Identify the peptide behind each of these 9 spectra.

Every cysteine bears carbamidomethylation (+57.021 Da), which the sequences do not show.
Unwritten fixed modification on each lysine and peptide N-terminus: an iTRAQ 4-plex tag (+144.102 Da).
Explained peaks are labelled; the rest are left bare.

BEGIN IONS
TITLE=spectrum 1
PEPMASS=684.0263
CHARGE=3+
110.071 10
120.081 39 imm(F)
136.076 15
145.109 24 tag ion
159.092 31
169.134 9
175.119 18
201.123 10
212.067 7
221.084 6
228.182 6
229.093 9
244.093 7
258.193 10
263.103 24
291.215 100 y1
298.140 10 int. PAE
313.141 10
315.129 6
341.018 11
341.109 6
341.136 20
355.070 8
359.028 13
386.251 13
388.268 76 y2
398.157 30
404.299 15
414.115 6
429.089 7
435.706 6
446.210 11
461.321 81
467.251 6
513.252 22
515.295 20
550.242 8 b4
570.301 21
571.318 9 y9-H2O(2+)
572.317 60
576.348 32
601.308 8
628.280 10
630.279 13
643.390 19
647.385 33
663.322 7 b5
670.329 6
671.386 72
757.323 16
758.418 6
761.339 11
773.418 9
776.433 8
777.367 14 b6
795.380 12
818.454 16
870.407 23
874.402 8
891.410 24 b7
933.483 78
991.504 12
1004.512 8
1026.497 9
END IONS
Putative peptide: SGCTINNPAEFIVDPK, very likely
PTMs: only the fixed ones

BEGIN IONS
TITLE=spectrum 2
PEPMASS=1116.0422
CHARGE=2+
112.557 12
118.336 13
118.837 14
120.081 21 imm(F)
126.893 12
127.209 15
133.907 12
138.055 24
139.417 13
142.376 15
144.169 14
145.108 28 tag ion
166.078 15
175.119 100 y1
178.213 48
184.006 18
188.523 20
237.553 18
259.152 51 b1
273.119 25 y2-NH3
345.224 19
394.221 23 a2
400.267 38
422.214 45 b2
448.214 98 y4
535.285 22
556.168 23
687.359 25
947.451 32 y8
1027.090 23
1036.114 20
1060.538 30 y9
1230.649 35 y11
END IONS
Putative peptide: NYFESTDGLIWVVDSADR, very likely
PTMs: only the fixed ones

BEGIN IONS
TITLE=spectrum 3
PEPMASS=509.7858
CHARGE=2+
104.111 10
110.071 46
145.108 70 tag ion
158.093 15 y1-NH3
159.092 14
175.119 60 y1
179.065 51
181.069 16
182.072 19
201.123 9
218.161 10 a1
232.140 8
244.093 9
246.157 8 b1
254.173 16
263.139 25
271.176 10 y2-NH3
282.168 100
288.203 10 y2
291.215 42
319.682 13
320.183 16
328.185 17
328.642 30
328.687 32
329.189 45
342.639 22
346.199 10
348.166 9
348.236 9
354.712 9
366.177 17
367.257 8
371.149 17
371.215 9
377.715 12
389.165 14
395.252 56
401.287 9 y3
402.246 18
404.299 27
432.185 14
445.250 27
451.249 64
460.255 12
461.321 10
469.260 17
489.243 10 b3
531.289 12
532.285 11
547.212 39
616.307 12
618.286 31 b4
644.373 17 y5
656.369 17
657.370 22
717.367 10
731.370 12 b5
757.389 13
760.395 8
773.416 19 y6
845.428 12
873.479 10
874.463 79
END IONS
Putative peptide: TENELLR, very likely
PTMs: only the fixed ones

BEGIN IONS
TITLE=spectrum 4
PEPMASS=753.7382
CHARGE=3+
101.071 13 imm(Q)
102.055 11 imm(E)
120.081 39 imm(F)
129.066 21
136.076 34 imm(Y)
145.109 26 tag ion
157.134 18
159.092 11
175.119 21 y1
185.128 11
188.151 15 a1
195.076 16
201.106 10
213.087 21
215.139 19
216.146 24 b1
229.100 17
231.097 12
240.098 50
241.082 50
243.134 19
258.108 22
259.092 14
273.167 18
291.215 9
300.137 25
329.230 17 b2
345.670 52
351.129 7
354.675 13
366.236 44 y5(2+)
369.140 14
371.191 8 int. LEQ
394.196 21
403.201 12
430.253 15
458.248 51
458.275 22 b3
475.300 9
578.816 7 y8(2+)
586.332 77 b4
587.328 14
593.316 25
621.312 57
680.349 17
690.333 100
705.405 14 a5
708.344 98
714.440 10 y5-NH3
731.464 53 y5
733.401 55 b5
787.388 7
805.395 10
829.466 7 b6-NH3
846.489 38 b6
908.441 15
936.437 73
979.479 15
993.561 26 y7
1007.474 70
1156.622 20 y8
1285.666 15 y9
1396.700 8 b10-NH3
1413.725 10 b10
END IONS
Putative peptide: ALEQFLQEYFDGNLKR, near certain
PTMs: only the fixed ones

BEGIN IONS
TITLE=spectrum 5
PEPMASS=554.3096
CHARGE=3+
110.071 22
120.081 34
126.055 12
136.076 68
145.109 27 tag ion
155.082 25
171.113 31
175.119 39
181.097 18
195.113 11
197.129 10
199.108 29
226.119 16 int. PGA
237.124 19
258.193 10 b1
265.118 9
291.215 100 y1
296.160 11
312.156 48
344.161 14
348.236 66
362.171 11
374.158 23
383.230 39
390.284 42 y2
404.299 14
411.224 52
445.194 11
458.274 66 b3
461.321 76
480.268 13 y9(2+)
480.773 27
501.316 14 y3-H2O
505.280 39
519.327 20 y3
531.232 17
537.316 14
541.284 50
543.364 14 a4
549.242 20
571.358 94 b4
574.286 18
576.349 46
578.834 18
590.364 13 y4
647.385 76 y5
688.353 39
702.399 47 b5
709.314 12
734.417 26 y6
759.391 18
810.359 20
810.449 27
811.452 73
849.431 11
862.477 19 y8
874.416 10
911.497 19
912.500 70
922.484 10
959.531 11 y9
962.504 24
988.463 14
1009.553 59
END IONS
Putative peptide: IAELMPGASGAEVK, near certain
PTMs: only the fixed ones

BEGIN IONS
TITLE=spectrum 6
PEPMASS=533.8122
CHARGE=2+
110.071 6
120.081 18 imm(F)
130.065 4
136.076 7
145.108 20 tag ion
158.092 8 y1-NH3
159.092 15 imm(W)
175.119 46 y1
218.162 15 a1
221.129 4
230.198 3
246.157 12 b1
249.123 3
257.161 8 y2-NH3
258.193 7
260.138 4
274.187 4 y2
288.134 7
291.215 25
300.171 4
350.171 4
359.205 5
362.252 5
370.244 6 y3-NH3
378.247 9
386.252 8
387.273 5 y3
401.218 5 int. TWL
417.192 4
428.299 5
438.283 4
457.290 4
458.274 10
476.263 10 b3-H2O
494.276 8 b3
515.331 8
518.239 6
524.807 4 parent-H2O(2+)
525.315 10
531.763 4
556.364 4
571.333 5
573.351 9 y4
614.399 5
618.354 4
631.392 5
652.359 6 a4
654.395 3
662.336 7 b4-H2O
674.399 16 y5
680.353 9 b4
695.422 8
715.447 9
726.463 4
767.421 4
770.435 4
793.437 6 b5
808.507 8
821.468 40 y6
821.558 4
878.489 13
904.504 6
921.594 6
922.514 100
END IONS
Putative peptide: TFTWLVR, near certain
PTMs: only the fixed ones

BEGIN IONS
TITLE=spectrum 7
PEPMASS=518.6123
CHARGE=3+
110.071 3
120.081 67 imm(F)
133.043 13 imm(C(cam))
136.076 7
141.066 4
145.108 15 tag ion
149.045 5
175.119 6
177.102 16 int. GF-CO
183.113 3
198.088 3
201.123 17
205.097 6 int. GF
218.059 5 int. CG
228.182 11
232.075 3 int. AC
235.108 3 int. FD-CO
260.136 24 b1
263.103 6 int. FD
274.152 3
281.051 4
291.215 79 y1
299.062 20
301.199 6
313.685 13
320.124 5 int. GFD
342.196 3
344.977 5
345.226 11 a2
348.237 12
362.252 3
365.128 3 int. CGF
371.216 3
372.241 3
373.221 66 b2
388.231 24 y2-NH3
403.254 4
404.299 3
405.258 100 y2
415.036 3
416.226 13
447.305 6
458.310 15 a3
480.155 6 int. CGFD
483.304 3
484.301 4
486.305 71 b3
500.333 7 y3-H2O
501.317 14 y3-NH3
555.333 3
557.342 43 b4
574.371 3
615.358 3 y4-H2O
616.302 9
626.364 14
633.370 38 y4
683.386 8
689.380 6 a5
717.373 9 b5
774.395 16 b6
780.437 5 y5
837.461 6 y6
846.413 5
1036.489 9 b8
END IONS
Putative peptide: DIIACGFDINK, near certain
PTMs: only the fixed ones

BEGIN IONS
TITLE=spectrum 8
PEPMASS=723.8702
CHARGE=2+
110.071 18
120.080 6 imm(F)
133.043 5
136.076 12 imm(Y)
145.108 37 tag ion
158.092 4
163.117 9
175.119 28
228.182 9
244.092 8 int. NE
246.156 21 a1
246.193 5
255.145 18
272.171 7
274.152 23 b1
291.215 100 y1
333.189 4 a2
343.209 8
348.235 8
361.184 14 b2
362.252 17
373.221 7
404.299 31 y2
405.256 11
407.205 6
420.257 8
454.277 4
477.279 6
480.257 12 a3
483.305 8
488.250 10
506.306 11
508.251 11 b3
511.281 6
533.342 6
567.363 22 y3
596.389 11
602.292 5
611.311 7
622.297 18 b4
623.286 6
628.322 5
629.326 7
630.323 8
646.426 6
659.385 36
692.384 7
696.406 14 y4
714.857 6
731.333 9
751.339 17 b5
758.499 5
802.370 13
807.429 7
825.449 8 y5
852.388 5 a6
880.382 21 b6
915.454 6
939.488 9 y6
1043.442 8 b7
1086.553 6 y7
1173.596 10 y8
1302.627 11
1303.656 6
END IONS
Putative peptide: ESFNEEYLK, near certain
PTMs: only the fixed ones

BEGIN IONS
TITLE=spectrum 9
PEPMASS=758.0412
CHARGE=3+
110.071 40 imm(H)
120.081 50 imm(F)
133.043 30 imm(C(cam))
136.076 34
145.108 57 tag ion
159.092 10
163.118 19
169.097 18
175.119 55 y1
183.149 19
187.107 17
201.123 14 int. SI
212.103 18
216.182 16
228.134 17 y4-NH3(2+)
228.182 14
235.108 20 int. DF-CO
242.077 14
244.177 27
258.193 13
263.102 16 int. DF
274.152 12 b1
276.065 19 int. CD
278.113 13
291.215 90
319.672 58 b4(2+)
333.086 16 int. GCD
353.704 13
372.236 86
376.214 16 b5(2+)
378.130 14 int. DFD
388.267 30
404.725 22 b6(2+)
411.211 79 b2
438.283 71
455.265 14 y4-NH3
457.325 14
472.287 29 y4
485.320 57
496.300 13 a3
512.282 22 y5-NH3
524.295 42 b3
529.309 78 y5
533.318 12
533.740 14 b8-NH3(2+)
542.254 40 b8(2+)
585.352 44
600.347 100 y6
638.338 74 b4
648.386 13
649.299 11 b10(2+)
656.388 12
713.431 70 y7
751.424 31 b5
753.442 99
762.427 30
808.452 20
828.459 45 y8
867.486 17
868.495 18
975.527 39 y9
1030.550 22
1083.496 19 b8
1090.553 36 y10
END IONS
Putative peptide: EHINLGCDVDFDIAGPSIR, near certain
PTMs: only the fixed ones

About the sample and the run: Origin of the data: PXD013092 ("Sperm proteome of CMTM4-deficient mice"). Sample source (organism): Mus musculus. Sample conditions: material: sperm; itraq mix: Cmtm4 knockout and wild type. The peptides come from proteins digested with trypsin. Run on Q Exactive.